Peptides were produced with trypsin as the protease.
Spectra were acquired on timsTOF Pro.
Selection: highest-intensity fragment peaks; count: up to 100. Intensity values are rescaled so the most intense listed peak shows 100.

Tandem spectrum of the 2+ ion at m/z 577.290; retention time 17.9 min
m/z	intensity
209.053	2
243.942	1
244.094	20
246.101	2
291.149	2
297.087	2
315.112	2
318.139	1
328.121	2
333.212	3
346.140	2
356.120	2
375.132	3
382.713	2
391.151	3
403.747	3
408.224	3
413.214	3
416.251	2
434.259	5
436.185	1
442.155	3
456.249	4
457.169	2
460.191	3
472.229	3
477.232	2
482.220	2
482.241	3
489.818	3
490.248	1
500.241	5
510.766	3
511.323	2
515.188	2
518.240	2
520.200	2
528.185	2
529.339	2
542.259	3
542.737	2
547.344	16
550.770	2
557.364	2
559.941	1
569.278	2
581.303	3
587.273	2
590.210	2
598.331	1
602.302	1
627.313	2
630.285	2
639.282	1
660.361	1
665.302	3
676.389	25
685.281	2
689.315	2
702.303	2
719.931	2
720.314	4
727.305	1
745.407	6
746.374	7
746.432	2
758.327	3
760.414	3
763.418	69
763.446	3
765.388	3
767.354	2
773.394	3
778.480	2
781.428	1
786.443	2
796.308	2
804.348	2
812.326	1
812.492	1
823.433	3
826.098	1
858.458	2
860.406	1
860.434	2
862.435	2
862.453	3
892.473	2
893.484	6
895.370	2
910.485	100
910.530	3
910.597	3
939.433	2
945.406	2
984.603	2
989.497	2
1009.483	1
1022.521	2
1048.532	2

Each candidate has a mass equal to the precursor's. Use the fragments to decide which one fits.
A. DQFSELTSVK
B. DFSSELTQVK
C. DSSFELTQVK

Choose A, DQFSELTSVK.

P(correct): 99%
Fragment assignments:
| m/z | ion |
|---|---|
| 244.094 | b2 |
| 333.212 | y3 |
| 416.251 | y4-H2O |
| 434.259 | y4 |
| 477.232 | internal-FSEL |
| 510.766 | y9-H2O^2 |
| 547.344 | y5 |
| 590.210 | b5-NH3 |
| 676.389 | y6 |
| 702.303 | b6-H2O |
| 720.314 | b6 |
| 745.407 | y7-H2O |
| 763.418 | y7 |
| 892.473 | y8-H2O |
| 910.485 | y8 |